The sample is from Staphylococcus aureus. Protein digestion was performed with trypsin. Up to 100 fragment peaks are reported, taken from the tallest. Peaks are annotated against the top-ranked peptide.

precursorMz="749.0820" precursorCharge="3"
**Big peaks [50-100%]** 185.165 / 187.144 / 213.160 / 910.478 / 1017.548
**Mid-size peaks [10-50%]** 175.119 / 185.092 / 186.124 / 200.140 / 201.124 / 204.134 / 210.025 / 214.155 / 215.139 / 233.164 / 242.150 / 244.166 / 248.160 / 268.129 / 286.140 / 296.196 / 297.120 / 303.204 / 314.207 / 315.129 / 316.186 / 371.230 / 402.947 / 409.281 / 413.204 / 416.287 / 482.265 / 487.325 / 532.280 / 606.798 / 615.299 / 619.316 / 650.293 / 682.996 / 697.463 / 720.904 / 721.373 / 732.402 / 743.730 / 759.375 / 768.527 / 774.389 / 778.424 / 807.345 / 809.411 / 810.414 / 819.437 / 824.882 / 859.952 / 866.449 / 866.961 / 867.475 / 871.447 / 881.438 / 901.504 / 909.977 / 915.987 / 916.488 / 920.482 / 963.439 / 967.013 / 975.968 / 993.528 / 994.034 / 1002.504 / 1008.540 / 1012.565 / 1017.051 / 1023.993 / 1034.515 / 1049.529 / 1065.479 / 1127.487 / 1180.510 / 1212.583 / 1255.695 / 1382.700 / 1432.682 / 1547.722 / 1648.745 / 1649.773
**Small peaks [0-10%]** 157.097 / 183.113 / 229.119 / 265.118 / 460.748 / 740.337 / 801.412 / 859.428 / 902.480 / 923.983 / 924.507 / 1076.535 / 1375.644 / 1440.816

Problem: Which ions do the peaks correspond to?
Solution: 204.134 = y2 +GK, 303.204 = y3 +V, 416.287 = y4 +L, 487.325 = y5 +A, 244.166 = y5(2+), 697.463 = y7 +PI, 1012.565 = y10 +DEA, 1255.695 = y12 +DK, 1440.816 = y14 +GK, 720.904 = y14(2+), 909.977 = y17(2+) +TYN, 1017.051 = y19(2+) +TI, 213.160 = b2 +LV, 314.207 = b3 +T, 186.124 = y2-H2O, 1008.540 = y19-NH3(2+), 296.196 = b3-H2O, 409.281 = b4-H2O, 871.447 = b16-NH3(2+), 185.165 = a2, 316.186 = int. TIT, 1017.548 = y19(2+) 13C

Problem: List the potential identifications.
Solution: LVTITYNGKDKDEAPIALVGK
Confidence: high
Looks chimeric with: AKPSTLTDGYYETSIHSFTK (3+, m/z 749.37): 200.140 = b2, 248.160 = y2, 482.265 = y4, 732.402 = y6, 819.437 = y7, 920.482 = y8, 1034.515 = b10, 1049.529 = y9, 1432.682 = y12, 1648.745 = y14